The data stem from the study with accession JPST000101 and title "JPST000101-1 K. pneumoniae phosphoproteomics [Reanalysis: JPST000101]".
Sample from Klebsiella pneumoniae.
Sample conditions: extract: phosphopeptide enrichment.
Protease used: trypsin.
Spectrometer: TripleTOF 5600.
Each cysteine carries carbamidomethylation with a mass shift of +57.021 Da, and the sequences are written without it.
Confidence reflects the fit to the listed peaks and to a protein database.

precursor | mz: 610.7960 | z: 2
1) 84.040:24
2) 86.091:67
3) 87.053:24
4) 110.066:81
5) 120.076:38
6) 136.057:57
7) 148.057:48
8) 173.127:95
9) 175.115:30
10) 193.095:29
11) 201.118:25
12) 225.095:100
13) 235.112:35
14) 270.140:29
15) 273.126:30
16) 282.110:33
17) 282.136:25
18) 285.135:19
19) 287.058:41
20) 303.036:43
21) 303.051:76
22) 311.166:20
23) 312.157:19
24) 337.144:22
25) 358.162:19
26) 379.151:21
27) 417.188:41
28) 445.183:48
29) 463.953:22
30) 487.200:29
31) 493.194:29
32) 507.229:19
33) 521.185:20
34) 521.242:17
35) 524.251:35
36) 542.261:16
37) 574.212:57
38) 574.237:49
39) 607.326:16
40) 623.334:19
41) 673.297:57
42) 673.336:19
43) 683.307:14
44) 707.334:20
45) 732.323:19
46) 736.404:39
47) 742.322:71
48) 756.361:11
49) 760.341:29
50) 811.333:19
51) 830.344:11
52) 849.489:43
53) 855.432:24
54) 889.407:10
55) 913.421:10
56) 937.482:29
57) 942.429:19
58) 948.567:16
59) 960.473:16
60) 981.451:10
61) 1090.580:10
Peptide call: SHGYEVSISLE, probable
Modifications: none | Molecular formula: C53H81N13O20 | Error: +4.4 ppm | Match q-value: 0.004 | Protein match: GDP-mannose 4,6-dehydratase (gmd, Q5KQY5) | Species: Klebsiella pneumoniae
What each peak is:
225.10  b2
417.19  a4
445.18  b4
574.24  b5
673.30  b6
742.32  b7-H2O
760.34  b7
942.43  b9-H2O